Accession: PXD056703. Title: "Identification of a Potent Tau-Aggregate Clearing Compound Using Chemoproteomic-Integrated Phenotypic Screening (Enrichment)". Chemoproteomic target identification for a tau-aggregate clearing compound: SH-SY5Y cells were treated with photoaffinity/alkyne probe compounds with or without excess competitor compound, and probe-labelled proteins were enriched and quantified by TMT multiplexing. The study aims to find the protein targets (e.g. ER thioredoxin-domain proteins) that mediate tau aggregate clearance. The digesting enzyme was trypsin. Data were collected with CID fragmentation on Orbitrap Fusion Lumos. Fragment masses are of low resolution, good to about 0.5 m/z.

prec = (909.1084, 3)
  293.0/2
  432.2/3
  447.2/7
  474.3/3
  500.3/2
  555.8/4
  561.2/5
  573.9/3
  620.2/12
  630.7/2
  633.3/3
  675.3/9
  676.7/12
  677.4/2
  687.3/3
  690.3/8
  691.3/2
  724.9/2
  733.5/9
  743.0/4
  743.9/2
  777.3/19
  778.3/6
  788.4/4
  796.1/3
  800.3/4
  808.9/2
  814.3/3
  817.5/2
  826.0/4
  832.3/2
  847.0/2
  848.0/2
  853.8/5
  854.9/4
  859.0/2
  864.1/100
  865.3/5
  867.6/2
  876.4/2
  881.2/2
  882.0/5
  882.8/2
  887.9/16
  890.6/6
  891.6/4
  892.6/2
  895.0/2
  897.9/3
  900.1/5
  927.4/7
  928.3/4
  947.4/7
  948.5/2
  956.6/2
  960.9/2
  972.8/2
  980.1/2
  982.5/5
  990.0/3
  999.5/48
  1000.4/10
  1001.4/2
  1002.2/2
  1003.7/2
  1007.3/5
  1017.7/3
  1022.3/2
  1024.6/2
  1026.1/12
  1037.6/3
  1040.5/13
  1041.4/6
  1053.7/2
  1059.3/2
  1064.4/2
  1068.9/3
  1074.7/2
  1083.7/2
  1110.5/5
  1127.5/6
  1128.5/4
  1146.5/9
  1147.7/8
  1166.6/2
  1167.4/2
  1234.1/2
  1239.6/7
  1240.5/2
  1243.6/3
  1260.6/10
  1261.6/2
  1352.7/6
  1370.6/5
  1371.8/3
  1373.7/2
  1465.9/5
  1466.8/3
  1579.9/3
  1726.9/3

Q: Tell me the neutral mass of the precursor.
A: A neutral mass of 2724.303 Da follows from (m/z − 1.00728) × 3.

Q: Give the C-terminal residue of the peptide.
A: R, arginine.

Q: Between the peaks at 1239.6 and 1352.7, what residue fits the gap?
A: The two peaks differ by 113.1; this matches leucine or isoleucine (L/I), residue mass 113.1.

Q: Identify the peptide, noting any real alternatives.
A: (+229.16)-EQQNAFYEILNM(+15.99)PNLNEEQR (confidence 99%)

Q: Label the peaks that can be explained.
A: 432.2 y3, 561.2 y4, 620.2 b8 2+, 630.7 y10 2+, 675.3 y5, 676.7 b9 2+, 687.3 y11 2+, 733.5 b10 2+, 788.4 y6, 800.3 b5, 864.1 b12 2+, 947.4 b6, 948.5 b6 isotope, 982.5 y8-NH3, 999.5 y8, 1000.4 y8 isotope, 1026.1 b15 2+, 1110.5 b7, 1146.5 y9, 1239.6 b8, 1240.5 b8 isotope, 1260.6 y10, 1261.6 y10 isotope, 1352.7 b9, 1373.7 y11, 1465.9 b10, 1466.8 b10 isotope, 1579.9 b11, 1726.9 b12

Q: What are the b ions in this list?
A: b5, b6, b7, b8, b9, b10, b11, b12 and b15.

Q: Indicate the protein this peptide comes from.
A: Immunoglobulin G-binding protein A (spa, P38507, Staphylococcus aureus), residues 161 to 180.

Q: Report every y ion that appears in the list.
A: y3, y4, y5, y6, y8, y9, y10 and y11.

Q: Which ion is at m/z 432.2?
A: The ion y3 gives the peak at m/z 432.2; it corresponds to the last 3 residues (EQR), charge 1+.